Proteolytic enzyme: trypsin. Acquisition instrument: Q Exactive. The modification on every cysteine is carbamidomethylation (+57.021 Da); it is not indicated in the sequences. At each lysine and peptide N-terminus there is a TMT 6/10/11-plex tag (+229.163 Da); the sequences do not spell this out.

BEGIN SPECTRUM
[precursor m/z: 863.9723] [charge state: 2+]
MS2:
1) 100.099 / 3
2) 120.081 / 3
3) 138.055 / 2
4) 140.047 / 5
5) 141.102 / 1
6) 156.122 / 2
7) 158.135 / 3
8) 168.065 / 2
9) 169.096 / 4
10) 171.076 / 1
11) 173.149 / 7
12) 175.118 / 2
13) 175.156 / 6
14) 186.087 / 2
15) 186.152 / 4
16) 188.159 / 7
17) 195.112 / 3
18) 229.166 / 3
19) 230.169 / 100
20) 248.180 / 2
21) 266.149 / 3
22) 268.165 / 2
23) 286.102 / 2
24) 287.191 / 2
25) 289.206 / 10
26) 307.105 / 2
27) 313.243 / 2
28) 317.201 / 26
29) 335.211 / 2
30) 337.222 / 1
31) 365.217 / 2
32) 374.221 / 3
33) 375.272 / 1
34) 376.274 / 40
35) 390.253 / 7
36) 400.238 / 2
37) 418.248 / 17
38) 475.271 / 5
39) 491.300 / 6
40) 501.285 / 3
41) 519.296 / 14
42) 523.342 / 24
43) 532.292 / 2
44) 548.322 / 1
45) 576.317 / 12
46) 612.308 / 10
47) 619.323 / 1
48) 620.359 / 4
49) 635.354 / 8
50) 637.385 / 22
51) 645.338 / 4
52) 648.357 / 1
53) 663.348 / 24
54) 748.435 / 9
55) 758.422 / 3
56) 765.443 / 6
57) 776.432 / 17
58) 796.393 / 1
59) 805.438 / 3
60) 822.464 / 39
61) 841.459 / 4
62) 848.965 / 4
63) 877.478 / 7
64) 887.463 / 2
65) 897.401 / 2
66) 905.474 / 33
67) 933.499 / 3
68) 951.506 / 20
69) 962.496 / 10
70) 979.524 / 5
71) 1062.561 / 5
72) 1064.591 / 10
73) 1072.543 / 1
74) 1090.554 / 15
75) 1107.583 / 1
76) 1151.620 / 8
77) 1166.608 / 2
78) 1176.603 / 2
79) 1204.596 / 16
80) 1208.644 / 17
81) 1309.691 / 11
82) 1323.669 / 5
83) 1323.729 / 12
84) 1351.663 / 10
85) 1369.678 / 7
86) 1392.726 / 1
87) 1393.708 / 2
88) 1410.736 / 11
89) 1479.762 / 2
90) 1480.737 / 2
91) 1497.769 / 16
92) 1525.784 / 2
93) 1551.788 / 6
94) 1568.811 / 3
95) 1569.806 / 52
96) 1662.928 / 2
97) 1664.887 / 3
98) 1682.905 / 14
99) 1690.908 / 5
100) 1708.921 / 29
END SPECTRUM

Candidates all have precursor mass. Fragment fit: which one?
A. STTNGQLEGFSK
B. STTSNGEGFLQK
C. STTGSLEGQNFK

The answer is STTGSLEGQNFK, option C.

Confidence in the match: 99%
Annotated peaks: F immonium 120.081, int(GQ) 186.087, tag ion 230.169, a1 289.206, b1 317.201, y1 376.274, a2 390.253, b2-H2O 400.238, b2 418.248, a3 491.300, b3-H2O 501.285, b3 519.296, y2 523.342, a4 548.322, b4 576.317, y3-NH3 620.359, a5 635.354, y3 637.385, b5-H2O 645.338, b5 663.348, a6 748.435, b6-H2O 758.422, y4 765.443, b6 776.432, y5-NH3 805.438, y5 822.464, a7 877.478, b7-H2O 887.463, b7 905.474, y6-H2O 933.499, y6 951.506, b8 962.496, a9 1062.561, y7 1064.591, b9-H2O 1072.543, b9 1090.554, y8 1151.620, a10 1176.603, b10 1204.596, y9 1208.644, y10 1309.691, a11 1323.669, b11 1351.663, y11-H2O 1392.726, y11-NH3 1393.708, y11 1410.736